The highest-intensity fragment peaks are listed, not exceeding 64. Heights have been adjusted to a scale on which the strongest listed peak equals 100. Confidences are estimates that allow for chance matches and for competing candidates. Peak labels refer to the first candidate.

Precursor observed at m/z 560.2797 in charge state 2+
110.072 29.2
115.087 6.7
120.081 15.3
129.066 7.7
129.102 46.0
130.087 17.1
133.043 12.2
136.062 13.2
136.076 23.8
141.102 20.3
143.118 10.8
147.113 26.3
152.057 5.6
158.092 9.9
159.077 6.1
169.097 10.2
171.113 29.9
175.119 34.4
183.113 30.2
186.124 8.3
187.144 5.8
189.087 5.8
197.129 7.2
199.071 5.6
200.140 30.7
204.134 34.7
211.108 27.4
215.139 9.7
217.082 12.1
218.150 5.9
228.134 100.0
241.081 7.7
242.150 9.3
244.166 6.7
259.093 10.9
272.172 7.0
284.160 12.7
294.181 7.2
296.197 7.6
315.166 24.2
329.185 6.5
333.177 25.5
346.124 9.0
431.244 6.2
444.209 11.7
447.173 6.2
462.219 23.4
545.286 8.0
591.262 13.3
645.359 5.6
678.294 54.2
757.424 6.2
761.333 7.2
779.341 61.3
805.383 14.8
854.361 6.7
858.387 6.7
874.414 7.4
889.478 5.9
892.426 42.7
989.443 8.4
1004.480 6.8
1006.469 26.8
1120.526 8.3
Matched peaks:
y1 147.113
y2 204.134
y3 333.177
y4 462.219
y5 591.262
y6 678.294
y7 779.341
y8 892.426
y9 1006.469
b2 228.134
y1-H2O 129.102
y1-NH3 130.087
y2-H2O 186.124
y3-H2O 315.166
y4-H2O 444.209
y7-H2O 761.333
y8-H2O 874.414
y9-NH3 989.443
b2-NH3 211.108
a2 200.140
internal LT-CO 187.144
internal TS 189.087
internal LT-H2O 197.129
internal SE-H2O 199.071
internal LT 215.139
internal SE 217.082
internal EE-H2O 241.081
internal EE 259.093
internal SEE 346.124
internal TSEE 447.173
What it could be:
1. INLTSEEEGK, high, 99%
Chemical formula: C46H78N12O20 | Error: -0.6 ppm | Explained intensity: 63% | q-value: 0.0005 | Precursor neutral mass: 1118.545 Da | Order not shown by the fragments: none

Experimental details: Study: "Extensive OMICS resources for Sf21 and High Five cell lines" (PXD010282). The study's record names Spodoptera frugiperda and Trichoplusia ni. Recorded for this sample: strain: Sf21; material: cells; extract: tryptic peptides, high pH reversed-phase prefractionated; method: MaxQuant Andromeda peak list, HCD FTMS. The enzyme used for digestion was trypsin. Where isotope peaks gave a fragment's charge, it was converted to its singly charged m/z.